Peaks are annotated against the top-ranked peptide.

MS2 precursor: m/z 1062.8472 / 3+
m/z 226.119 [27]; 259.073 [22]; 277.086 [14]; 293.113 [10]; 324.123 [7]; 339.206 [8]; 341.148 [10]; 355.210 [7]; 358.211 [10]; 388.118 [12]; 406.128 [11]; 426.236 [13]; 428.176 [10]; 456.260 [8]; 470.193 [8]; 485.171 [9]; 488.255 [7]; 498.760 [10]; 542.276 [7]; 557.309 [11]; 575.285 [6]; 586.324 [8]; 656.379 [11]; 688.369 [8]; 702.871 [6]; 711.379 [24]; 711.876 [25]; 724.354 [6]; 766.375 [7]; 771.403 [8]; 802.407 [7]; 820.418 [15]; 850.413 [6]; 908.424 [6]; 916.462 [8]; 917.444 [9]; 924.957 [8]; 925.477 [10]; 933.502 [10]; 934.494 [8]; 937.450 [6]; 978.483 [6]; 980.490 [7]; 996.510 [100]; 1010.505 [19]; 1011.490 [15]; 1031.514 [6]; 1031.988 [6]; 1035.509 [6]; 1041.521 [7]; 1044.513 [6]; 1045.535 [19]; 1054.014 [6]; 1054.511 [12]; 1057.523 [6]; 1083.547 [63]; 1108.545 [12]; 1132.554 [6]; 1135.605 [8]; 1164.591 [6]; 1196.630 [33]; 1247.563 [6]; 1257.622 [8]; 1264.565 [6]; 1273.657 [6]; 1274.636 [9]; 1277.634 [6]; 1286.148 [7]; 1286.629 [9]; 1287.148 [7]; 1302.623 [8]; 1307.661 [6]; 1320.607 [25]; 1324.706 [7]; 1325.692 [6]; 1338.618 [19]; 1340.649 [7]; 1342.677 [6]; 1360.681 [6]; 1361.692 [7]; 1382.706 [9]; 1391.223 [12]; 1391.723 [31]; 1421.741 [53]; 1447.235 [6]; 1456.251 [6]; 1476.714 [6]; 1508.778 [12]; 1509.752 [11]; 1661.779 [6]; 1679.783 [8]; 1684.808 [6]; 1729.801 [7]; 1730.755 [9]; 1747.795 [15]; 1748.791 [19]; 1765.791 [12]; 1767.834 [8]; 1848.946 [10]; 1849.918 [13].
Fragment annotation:
int(QP)	226.119
b2-H2O	259.073
b2	277.086
int(PQL)	339.206
int(PNE)	341.148
y3	355.210
b3-H2O	388.118
b3	406.128
int(SPQL)	426.236
int(PNES)	428.176
y4	456.260
b4-H2O	485.171
y9 2+	498.760
y10 2+	542.276
y5	557.309
y6	656.379
y13-NH3 2+	702.871
y13 2+	711.379
y13 2+ iso1	711.876
y7	771.403
y17-NH3 2+	916.462
y17 2+	924.957
y18-NH3 2+	980.490
y9	996.510
p-CH4SO 3+	1041.521
y10	1083.547
y21 2+	1164.591
y11	1196.630
y22 2+	1257.622
y23-NH3 2+	1277.634
y23 2+	1286.148
y12-NH3	1307.661
b11-H2O	1320.607
y12	1324.706
b11	1338.618
y24 2+	1342.677
y25-NH3 2+	1382.706
y25 2+	1391.223
y25 2+ iso1	1391.723
y13	1421.741
y26-NH3 2+	1447.235
y14	1508.778
b15-H2O	1747.795
b15-NH3	1748.791
b15	1765.791
Top hit: EM[+15.9949]EPLGWIHTQPNESPQLSPQDVTTHAK
P(correct): 99%
PTMs: oxidation on M2
Theoretical neutral mass: 3185.5088 Da
Explained intensity: 62%
Cleavages seen: 18 of 27
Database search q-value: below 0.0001
Residues whose order the peaks leave open: E1-M2, I8-Q11, P12-E14, P20-Q21, H26-K28

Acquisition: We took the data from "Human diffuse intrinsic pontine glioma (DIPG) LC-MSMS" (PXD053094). Organism(s): Homo sapiens. The study examines how H3.3K27M oncohistones drive CREB5/ID1 expression to sustain stem-like states in diffuse intrinsic pontine glioma cells, and how CREB5 cooperates with BRG1. Flag-tag immunoprecipitation coupled with mass spectrometry was used to identify interaction partners of a Flag-tagged bait, compared with an empty-vector control. Digested with trypsin. MS/MS on Q Exactive HF, fragmentation by HCD.